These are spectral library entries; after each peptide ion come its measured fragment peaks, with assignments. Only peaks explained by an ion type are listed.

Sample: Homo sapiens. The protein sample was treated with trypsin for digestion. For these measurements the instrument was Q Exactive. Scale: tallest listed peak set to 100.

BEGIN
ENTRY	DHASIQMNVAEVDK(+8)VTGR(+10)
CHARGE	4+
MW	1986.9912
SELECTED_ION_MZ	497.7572
#MZ, Abund, assignment
143.118, 11, VA-CO internal
171.113, 9, VA internal
173.092, 18, AE-CO internal
183.114, 7, SI-H2O internal
185.128, 25, y1
186.124, 37, NV-CO internal
201.088, 32, AE internal
201.124, 10, SI internal
209.105, 6, HA internal
214.119, 19, NV internal
225.100, 9, a2
235.083, 9, b2-H2O
242.149, 16, y2
246.091, 32, MN internal
252.143, 11, DK(+8) internal
253.094, 100, b2
285.157, 6, NVA internal
289.691, 14, y5(2+)
300.158, 7, VAE internal
306.120, 18, b3-H2O
324.131, 65, b3
343.198, 48, y3
345.161, 9, MNV internal
347.204, 9, y6(2+)
393.153, 55, b4-H2O
396.738, 14, y7(2+)
409.222, 5, HASI internal
411.164, 56, b4
414.198, 4, NVAE internal
424.250, 4, y4-H2O
442.266, 44, y4
452.253, 19, y8-H2O(2+)
461.263, 16, y8(2+)
506.237, 60, b5-H2O
524.247, 20, b5
546.317, 17, y10(2+)
578.375, 62, y5
594.823, 11, y11-NH3(2+)
603.337, 8, y11(2+)
634.292, 7, b6-H2O
652.304, 35, b6
660.342, 4, y12-NH3(2+)
668.853, 7, y12(2+)
693.401, 63, y6
774.464, 5, y7-H2O
783.343, 5, b7
792.469, 48, y7
880.369, 6, b8-NH3
903.504, 9, y8-H2O
921.510, 35, y8
992.545, 45, y9
1205.659, 4, y11
END
How sure: 99%